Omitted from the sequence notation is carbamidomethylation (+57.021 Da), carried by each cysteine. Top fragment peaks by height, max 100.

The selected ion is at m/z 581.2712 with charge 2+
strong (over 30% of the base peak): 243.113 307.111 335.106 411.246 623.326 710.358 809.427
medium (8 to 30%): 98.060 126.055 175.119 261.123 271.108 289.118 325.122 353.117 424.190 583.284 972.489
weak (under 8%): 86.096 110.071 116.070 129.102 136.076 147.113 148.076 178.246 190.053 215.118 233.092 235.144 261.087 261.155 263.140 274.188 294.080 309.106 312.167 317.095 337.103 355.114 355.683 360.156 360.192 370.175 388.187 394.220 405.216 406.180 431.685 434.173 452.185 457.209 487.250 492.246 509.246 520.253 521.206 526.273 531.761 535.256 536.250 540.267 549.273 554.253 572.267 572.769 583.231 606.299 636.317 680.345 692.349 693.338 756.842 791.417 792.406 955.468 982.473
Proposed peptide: [+42.0106]-M[+15.9949]YVSPDHVR
Estimated confidence: 90%
PTMs: acetylation on the N-terminus and oxidation on M1; Elemental formula: C50H76N14O16S; Share of listed intensity explained: 69%; Bond coverage: 8 of 8; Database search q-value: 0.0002; From protein: ATP-dependent zinc metalloprotease FtsH (ftsH, A0A2G9IGA4); Location: 77-85; Species: Prevotella intermedia
Annotated peaks: y1 at 175.119, y2 at 274.188, y3 at 411.246, y4 at 526.273, y5 at 623.326, y5^2 at 312.167, y6 at 710.358, y6^2 at 355.683, y7 at 809.427, y7^2 at 405.216, y8 at 972.489, b1 at 190.053, b2 at 353.117, b3 at 452.185, y3-17 at 394.220, y4-17 at 509.246, y5-17 at 606.299, y6-18 at 692.349, y6-17 at 693.338, y7-18 at 791.417, y7-17 at 792.406, y8-17 at 955.468, b2-64 at 289.118, b2-18 at 335.106, b3-64 at 388.187, b3-18 at 434.173, b4-18 at 521.206, a2 at 325.122, a3 at 424.190, precursor-64^2 at 549.273, precursor-18^2 at 572.267, int(YV-28) at 235.144, int(YV) at 263.140, immonium H at 110.071, immonium Y at 136.076

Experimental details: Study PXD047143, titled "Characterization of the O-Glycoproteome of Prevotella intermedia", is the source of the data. Organism(s): Prevotella intermedia ATCC 25611 = DSM 20706. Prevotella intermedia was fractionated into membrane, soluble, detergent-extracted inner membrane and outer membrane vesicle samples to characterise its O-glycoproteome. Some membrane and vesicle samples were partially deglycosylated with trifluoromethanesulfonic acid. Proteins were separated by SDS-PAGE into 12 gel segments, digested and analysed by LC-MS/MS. The sample: strain: ATCC 25611. The proteins underwent trypsin digestion. Acquisition instrument: Orbitrap Fusion Lumos.